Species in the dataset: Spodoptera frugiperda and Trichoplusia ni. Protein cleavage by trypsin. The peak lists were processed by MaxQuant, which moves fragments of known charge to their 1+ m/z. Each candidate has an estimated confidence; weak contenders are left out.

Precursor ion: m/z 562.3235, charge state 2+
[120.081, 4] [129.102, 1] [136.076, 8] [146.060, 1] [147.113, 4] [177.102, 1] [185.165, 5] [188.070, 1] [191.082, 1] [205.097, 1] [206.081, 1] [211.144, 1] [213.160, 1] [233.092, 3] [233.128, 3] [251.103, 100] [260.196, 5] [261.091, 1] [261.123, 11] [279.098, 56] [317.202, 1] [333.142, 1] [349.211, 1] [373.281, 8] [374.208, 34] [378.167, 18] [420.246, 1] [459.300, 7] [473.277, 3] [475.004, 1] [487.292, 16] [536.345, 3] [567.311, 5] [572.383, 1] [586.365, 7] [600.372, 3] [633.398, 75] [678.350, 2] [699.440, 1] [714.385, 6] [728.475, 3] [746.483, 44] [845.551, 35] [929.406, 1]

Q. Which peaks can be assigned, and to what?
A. 147.113 (y1 +K), 260.196 (y2 +I), 373.281 (y3 +L), 536.345 (y4 +Y), 633.398 (y5 +P), 317.202 (y5²⁺), 746.483 (y6 +I), 845.551 (y7 +V), 279.098 (b2 +DY), 378.167 (b3 +V), 129.102 (y1-H2O), 251.103 (a2), 185.165 (VI-CO internal), 211.144 (IP internal), 213.160 (VI internal), 233.128 (PY-CO internal), 261.123 (PY internal), 374.208 (IPY internal), 473.277 (YVIP internal), 487.292 (IPYL internal), 136.076 (imm Y)

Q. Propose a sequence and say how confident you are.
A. DYVIPYLIK, probability 99%

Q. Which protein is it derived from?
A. SFRICE_009650 (SFRICE_009650, A0A2H1WV81, Spodoptera frugiperda), residues 456 to 464 (not unique: other genes encoding it, 2).

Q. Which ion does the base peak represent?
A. The peak at m/z 251.103 comes from a2, that is, the first 2 residues (DY), charge 1+, minus CO.

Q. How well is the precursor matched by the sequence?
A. With a calculated m/z of 562.3235, the error comes to 0.0 ppm.

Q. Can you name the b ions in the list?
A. b2 and b3.